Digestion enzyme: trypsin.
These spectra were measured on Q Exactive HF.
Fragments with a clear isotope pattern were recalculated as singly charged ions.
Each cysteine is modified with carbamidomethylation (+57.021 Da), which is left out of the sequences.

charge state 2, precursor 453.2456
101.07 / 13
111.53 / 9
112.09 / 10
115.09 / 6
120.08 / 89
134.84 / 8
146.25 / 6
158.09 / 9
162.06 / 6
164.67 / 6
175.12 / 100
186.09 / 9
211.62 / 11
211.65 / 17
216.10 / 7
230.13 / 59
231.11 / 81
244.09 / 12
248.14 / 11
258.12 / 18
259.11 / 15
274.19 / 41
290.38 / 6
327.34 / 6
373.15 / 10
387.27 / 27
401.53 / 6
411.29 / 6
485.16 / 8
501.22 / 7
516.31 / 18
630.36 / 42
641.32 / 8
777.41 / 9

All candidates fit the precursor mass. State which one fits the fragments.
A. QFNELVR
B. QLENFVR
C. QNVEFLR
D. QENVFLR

Candidate A. Count the b and y ions that match: 5 for A, 3 for B, 2 for C and 2 for D.

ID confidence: high, 99%
Ion assignments: a1 (101.07); immonium R-NH3 (112.09); immonium F (120.08); y1-NH3 (158.09); y1 (175.12); int. NE-CO (216.10); int. NE (244.09); a2 (248.14); b2-H2O (258.12); b2-NH3 (259.11); y2 (274.19); b3-NH3 (373.15); y3 (387.27); y4 (516.31); y5 (630.36)